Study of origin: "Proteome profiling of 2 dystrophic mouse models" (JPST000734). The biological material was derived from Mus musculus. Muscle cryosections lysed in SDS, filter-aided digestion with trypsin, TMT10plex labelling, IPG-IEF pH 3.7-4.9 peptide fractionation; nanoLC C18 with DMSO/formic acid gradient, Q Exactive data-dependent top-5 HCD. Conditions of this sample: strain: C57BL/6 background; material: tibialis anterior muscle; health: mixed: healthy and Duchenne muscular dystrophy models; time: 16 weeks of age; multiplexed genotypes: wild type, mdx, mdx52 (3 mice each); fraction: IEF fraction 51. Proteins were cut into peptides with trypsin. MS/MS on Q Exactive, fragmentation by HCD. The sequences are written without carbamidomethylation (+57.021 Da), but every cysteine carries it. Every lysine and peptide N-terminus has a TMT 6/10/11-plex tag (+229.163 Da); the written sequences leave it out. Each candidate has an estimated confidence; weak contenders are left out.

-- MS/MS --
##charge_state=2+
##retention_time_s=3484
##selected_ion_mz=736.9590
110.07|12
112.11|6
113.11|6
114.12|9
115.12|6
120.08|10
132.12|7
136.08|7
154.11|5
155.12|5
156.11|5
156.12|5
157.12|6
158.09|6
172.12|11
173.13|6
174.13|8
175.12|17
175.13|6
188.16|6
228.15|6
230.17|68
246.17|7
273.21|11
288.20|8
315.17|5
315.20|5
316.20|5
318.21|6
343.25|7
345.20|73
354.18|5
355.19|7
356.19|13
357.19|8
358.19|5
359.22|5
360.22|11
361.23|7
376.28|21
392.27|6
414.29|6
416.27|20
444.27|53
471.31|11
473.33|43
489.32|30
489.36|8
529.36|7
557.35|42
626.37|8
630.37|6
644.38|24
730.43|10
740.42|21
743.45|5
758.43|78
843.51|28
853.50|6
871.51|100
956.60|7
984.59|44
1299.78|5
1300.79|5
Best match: DVLSNLIP[+15.9949]K
ID confidence: very likely
Close rivals: -
Chemical formula: C61[13C]8H119N13[15N]2O19
Matched intensity: 66%
Bonds covered: 8 of 8
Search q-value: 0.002
Protein: Citrate synthase, mitochondrial (Cs, Q9CZU6)
Residues: 35-43
Neutral mass: 1471.903 Da
Stretches of unproven order: none
Assigned peaks:
| m/z | ion |
|---|---|
| 230.17 | cleaved tag |
| 315.17 | internal LSN |
| 345.20 | b1 |
| 376.28 | y1 |
| 416.27 | a2 |
| 444.27 | b2 |
| 471.31 | y2-H2O |
| 489.32 | y2 |
| 529.36 | a3 |
| 557.35 | b3 |
| 626.37 | b4-H2O |
| 644.38 | b4 |
| 730.43 | a5 |
| 740.42 | b5-H2O |
| 758.43 | b5 |
| 843.51 | a6 |
| 853.50 | b6-H2O |
| 871.51 | b6 |
| 956.60 | a7 |
| 984.59 | b7 |